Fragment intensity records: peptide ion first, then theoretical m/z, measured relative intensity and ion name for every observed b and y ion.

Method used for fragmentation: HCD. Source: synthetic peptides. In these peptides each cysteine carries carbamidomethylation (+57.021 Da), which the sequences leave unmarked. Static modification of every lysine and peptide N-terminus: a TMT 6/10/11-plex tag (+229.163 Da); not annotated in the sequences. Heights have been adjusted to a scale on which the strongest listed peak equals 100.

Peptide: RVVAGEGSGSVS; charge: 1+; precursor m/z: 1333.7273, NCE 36
386.27 82 b1
485.34 16 b2
584.41 21 b3
655.45 20 b4
712.47 20 b5
841.51 100 b6
898.53 15 b7
1129.62 36 b10
1228.68 54 b11

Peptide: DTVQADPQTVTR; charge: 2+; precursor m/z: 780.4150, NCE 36
175.12 5 y1
276.17 1 y2
345.20 8 b1
446.24 8 b2
545.31 8 b3
673.37 9 b4
701.39 100 y6
744.41 6 b5
816.42 2 y7
859.44 55 b6
887.46 2 y8
1015.52 3 y9
1084.55 1 b8
1114.59 3 y10
1215.63 5 y11
1385.71 1 b11

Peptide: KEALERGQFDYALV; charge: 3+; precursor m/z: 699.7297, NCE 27
118.09 10 y1
231.17 34 y2
358.74 3 b2++
394.26 2 b3++
593.37 3 b6++
685.91 3 b8++
759.45 3 b9++
816.96 23 b10++
898.49 26 b11++
934.01 100 b12++
990.55 21 b13++

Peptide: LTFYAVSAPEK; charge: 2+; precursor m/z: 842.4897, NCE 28
343.25 40 b1
376.28 28 y1
444.30 27 b2
505.32 2 y2
591.37 33 b3
602.37 100 y3
673.41 31 y4
754.43 36 b4
760.44 75 y5
825.47 47 b5
859.51 39 y6
924.54 53 b6
930.55 31 y7
1011.57 23 b7
1082.61 30 b8
1093.61 24 y8
1240.68 14 y9
1308.70 8 b10
1341.73 22 y10

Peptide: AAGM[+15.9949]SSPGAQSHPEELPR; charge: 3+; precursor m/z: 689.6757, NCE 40
175.12 22 y1
272.17 16 y2
301.21 11 b1
370.70 5 y6++
372.24 9 b2
385.26 16 y3
429.27 22 b3
439.23 5 y7++
514.30 17 y4
576.30 12 b4
582.29 2 y10++
610.80 2 y11++
643.34 7 y5
659.33 7 y12++
663.33 10 b5
702.85 2 y13++
740.39 100 y6
750.37 22 b6
877.45 16 y7
904.44 4 b8
964.48 17 y8
975.48 4 b9
1092.54 6 y9
1103.54 3 b10
1163.58 3 y10
1220.60 7 y11
1317.65 8 y12

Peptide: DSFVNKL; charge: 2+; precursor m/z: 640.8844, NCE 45
132.10 1 y1
345.20 100 b1
432.23 85 b2
489.36 24 y2
575.34 3 b6++
579.30 81 b3
603.40 28 y3
678.37 28 b4
702.47 11 y4
792.41 19 b5
849.54 3 y5
936.57 7 y6

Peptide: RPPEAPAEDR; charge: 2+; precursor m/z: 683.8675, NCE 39
175.12 87 y1
290.15 56 y2
386.27 92 b1
390.73 2 b5++
419.19 2 y3
439.26 4 b6++
442.71 3 y8++
474.78 4 b7++
491.24 8 y9++
539.30 7 b8++
587.28 9 y5
596.81 31 b9++
658.32 30 y6
709.42 15 b4
780.46 6 b5
787.36 5 y7
884.41 7 y8
948.55 2 b7
981.46 100 y9
1077.59 16 b8
1192.62 31 b9

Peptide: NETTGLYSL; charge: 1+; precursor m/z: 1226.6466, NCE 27
344.21 15 b1
473.26 34 b2
574.30 34 b3
675.35 38 b4
732.37 34 b5
754.40 1 y7
845.46 100 b6
1008.52 88 b7
1095.55 40 b8

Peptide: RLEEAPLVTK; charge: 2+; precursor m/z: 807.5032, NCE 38
376.28 98 y1
386.27 63 b1
463.27 13 b6++
477.32 100 y2
499.36 9 b2
519.81 19 b7++
569.35 8 b8++
576.39 38 y3
619.87 4 b9++
628.40 47 b3
689.48 8 y4
757.44 78 b4
786.53 87 y5
828.48 27 b5
857.57 39 y6
925.53 3 b6
986.61 16 y7
1038.61 13 b7
1115.65 9 y8
1137.68 15 b8
1228.73 22 y9
1238.73 11 b9

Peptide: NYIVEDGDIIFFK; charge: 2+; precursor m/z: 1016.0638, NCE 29
344.21 35 b1
376.28 47 y1
507.28 52 b2
523.34 47 y2
620.36 92 b3
670.41 67 y3
719.43 59 b4
783.50 34 y4
848.47 40 b5
896.58 51 y5
963.50 100 b6
1011.61 11 y6
1020.52 3 b7
1068.63 96 y7
1135.55 60 b8
1183.66 31 y8
1248.63 38 b9
1312.70 46 y9
1361.71 46 b10
1411.77 57 y10
1508.78 21 b11
1524.85 27 y11
1655.85 12 b12
1687.91 14 y12

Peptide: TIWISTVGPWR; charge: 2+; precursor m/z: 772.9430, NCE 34
175.12 44 y1
331.22 100 b1
361.20 2 y2
444.30 92 b2
458.25 13 y3
515.27 27 y4
614.34 10 y5
630.38 52 b3
743.47 41 b4
802.42 49 y7
830.50 16 b5
915.50 38 y8
931.55 19 b6
1030.61 17 b7
1087.63 24 b8
1101.58 57 y9
1214.67 32 y10
1370.77 5 b10

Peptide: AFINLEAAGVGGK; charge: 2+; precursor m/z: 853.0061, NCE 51
301.21 100 b1
376.28 6 y1
433.30 5 y2
448.28 61 b2
490.32 10 y3
561.36 17 b3
589.39 2 y4
646.41 3 y5
675.40 22 b4
717.45 1 y6
788.49 4 b5
917.53 3 b6

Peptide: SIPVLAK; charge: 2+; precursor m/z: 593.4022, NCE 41
317.20 100 b1
376.28 29 y1
430.29 53 b2
447.31 32 y2
527.34 5 b3
560.40 32 y3
626.41 16 b4
659.47 8 y4
739.49 10 b5
756.52 77 y5
810.53 5 b6
869.60 5 y6